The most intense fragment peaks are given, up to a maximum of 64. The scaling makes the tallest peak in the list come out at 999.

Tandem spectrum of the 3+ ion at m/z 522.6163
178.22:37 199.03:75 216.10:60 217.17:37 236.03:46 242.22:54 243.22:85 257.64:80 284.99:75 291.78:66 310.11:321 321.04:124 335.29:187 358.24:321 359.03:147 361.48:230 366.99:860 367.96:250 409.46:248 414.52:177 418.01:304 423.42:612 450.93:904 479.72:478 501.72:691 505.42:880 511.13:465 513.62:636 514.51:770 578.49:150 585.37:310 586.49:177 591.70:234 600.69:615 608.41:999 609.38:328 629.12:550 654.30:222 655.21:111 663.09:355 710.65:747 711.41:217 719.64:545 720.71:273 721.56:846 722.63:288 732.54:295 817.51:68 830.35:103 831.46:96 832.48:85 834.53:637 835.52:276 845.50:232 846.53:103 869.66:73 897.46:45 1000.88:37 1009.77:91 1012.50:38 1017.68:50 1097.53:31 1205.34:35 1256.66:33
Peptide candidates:
- KNAAEAM[Oxidation]LLQLGYK, 99%
Precursor mass error: -0.8 ppm
Backbone bonds with an ion: 10 of 13
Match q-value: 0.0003
Protein's organism: Homo sapiens
Measured neutral mass: 1564.827 Da
Order not fixed by the main ion series: A3-E5, Q10-L11
Annotation:
| m/z | ion |
|---|---|
| 608.41 | y5 |
| 366.99 | b7^2 |
| 721.56 | y6 |
| 514.51 | b5 |
| 710.65 | b13^2 |
| 834.53 | y7 |
| 600.69 | b11^2 |
| 423.42 | b8^2 |
| 629.12 | b12^2 |
| 719.64 | y13^2 |
| 479.72 | b9^2 |
| 609.38 | y5+i |
| 310.11 | y2 |
| 585.37 | b6 |
| 418.01 | y7^2 |
| 732.54 | b7 |
| 722.63 | y6+i |
| 835.52 | y7+i |
| 591.70 | y10^2 or b11-18^2 |
| 845.50 | b8 |
| 361.48 | y6^2 |
| 414.52 | b8-18^2 |
| 846.53 | b8+i |
| 243.22 | b2 |
| 257.64 | b5^2 |
| 1256.66 | b12 |

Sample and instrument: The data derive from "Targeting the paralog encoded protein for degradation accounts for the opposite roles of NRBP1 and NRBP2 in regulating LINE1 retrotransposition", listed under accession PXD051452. Sample: Homo sapiens. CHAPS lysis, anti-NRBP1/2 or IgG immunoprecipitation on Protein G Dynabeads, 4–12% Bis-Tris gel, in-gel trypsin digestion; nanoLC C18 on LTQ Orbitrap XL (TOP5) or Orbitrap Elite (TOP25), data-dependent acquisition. Sample details: strain: MCF-7; material: cells; extract: immunoprecipitate, in-gel trypsin digest. Protein digestion was performed with trypsin. Fragments were measured at unit resolution, so match them within 0.5 m/z.